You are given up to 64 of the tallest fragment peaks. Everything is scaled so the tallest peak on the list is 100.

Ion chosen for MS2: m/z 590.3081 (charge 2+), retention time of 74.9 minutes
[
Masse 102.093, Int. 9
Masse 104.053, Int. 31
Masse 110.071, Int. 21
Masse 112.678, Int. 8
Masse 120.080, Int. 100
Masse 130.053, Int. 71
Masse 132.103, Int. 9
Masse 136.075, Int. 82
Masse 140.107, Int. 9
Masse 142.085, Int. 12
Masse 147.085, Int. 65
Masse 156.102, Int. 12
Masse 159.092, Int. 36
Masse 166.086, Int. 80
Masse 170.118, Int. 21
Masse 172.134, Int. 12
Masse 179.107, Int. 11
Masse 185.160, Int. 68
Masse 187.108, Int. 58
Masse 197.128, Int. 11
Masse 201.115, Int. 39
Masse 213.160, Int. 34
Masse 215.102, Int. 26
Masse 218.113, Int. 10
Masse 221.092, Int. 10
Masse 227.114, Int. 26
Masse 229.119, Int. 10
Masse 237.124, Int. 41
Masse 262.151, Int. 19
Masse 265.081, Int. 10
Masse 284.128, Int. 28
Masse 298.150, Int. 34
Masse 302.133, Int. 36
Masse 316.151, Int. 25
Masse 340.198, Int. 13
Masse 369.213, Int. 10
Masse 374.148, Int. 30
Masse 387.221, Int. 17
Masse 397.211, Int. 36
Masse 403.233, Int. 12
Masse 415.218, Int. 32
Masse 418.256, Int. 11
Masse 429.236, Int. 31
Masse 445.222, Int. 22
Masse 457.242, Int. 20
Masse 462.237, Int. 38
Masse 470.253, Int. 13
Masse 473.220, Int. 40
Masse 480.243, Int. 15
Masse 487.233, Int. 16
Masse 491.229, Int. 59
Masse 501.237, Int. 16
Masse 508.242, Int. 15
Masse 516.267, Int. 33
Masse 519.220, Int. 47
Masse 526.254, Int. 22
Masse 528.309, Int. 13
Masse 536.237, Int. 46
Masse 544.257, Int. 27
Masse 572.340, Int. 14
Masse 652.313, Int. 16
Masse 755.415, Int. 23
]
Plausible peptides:
- VDSIIIGGGMAF	0.50
- VDSLIIGGGMAF	0.50
Leucine and isoleucine cannot be told apart here.
Peak labels, taking the likeliest candidate: 104.05 (imm M), 120.08 (imm F), 166.09 (y1), 187.11 (a2), 215.10 (b2), 237.12 (y2), 284.13 (b3-H2O), 302.13 (b3), 316.15 (DSI internal), 387.22 (a4), 397.21 (b4-H2O), 415.22 (b4), 429.24 (DSII internal), 528.31 (b5), 652.31 (y7)

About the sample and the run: Protease for the digest: trypsin.